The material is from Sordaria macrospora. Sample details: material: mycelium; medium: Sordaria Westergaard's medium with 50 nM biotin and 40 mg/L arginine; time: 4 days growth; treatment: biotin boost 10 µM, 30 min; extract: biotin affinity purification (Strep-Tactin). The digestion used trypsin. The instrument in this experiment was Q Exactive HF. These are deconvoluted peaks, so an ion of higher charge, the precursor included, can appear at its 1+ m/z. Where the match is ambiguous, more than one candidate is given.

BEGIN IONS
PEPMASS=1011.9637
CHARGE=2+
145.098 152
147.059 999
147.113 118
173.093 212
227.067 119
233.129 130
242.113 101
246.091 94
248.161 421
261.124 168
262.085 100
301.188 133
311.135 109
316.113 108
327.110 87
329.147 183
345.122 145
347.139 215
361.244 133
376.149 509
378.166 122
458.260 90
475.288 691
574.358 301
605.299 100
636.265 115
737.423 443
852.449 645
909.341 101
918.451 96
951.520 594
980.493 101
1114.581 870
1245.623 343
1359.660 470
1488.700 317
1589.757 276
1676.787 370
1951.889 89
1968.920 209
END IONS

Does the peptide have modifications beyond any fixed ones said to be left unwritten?
Yes: propionamide on C3.

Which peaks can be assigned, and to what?
1114.581 → y9
475.288 → y4
852.449 → y7
951.520 → y8
1359.660 → y11
737.423 → y6
248.161 → y2
1676.787 → y14
1245.623 → y10
1488.700 → y12
574.358 → y5
1589.757 → y13
347.139 → b3
173.093 → b2
145.098 → a2
361.244 → y3
378.166 → internal YVD
147.113 → y1
909.341 → b8
262.085 → internal C(pam)S
246.091 → internal AC(pam)
458.260 → y4-NH3

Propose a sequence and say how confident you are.
TAC(pam)STENMYVDYVNITK (confidence 0.90)

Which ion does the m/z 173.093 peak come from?
Ion: b2. m/z: 173.093. Corresponds to the first 2 residues (TA), charge 1+.

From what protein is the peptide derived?
Pyruvate kinase (SMACR_04927, A0A8S8ZME6), residues 132 to 148.

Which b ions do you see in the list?
b2, b3 and b8.